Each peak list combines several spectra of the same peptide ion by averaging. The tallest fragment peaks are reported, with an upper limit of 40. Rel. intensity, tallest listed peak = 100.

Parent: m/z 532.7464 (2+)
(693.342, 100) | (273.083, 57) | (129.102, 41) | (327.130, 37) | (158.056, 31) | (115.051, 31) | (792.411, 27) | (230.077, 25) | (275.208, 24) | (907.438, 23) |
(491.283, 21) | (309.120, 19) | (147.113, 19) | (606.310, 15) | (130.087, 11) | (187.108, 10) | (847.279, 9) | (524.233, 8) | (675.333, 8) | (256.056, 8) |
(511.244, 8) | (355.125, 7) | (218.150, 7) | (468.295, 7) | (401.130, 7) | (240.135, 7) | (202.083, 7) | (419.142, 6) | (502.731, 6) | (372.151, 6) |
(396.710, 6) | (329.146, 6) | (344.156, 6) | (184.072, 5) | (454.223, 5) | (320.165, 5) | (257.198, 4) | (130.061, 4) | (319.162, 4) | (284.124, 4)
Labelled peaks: y1 (147.113), y2 (275.208), y4 (491.283), y5 (606.310), y6 (693.342), y7 (792.411), y7²⁺ (396.710), y8 (907.438), y8²⁺ (454.223), b1 (158.056), b2 (273.083), b3 (372.151), y1-H2O (129.102), y1-NH3 (130.087), y2-H2O (257.198), y6-H2O (675.333), b2-NH3 (256.056), b3-NH3 (355.125), a1 (130.061), a3 (344.156), precursor-NH3²⁺ (524.233), internal-VS (187.108), internal-SDSE (419.142)
Hits: {"[+43.0058]-NDVSDSEKK": "99%"}
Modifications: carbamylation on the N-terminus
Chemical formula: C41H69N13O20
Calculated monoisotopic mass: 1063.4782 Da
Intensity explained: 70%
Organism: Escherichia coli

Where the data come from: Sample from Escherichia coli. The peptide ions were fragmented by HCD.